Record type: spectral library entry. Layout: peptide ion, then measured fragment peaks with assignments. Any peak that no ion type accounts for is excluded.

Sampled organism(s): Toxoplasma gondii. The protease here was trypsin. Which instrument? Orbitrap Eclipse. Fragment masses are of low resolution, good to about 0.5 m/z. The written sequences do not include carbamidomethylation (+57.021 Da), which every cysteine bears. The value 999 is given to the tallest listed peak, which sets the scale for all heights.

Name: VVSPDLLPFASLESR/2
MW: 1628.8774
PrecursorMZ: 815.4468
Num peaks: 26
120.1 41 F immonium
171.2 76 a2
175.2 37 y1
199.1 90 b2
262.1 37 y2
286.2 43 b3
391.2 30 y3
454.0 33 y8(2+)
470.3 29 a5
498.4 62 b5
591.3 38 y5
611.4 34 b6
645.4 31 y6-17
662.4 34 y6
673.0 81 y12(2+)
696.5 33 a7
809.5 35 y7
906.6 999 y8
907.6 347 y8+i
1019.7 119 y9
1020.6 87 y9+i
1211.8 33 a12
1344.8 153 y12
1345.9 75 y12+i
1431.9 77 y13
1432.9 60 y13+i
Probability correct: 99%

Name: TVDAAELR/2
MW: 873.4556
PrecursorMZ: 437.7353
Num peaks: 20
72.0 110 V immonium
74.0 40 a1
86.1 148 L/I immonium
157.1 21 y1-18
158.1 48 y1-17
173.1 999 a2
175.1 112 y1
201.1 176 b2
288.2 172 y2
316.1 26 b3
387.2 50 b4
417.3 21 y3
488.3 68 y4
489.3 16 y4+i
559.4 259 y5
560.3 63 y5+i
657.3 26 y6-17
674.3 688 y6
675.4 260 y6+i
773.5 38 y7
Probability correct: 99%

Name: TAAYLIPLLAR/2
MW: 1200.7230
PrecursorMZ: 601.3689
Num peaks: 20
86.0 746 L/I immonium
136.1 327 Y immonium
145.0 338 a2
173.1 999 b2
175.1 319 y1
244.2 424 b3
379.2 149 a4
389.3 161 b4-18
454.3 158 y4-18
455.4 241 y4-17
502.3 151 b5-18
520.4 203 b5
569.4 876 y5
682.5 514 y6
795.6 511 y7
796.6 312 y7+i
958.6 889 y8
959.7 437 y8+i
1029.7 248 y9
1030.7 153 y9+i
Probability correct: 99%